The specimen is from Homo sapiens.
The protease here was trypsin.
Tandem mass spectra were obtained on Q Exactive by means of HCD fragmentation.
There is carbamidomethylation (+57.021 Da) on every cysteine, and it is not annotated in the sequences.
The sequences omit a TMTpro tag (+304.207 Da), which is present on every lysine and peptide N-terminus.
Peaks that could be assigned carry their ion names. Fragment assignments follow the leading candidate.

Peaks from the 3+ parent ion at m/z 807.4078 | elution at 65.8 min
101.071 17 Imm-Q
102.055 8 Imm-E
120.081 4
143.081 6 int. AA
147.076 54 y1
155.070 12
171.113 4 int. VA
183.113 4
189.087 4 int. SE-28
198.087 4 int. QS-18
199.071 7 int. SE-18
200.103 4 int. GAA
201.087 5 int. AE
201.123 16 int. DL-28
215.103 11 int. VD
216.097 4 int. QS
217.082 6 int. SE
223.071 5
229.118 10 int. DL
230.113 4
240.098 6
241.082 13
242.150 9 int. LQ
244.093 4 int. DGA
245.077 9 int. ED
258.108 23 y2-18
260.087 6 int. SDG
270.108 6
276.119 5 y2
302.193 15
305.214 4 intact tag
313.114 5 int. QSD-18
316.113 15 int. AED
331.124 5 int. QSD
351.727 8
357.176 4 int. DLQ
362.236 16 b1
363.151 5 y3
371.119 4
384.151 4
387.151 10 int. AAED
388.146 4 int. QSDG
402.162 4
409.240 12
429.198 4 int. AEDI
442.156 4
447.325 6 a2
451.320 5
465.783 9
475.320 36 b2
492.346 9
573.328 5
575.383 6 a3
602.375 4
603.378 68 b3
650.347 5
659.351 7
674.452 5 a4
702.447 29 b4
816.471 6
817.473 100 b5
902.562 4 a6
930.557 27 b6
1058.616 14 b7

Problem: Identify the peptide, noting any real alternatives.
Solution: GLQVDLQSDGAAAEDIVASEQ, 99%

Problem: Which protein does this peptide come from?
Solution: DNA replication licensing factor MCM4 (MCM4, P33991), residues 124 to 144.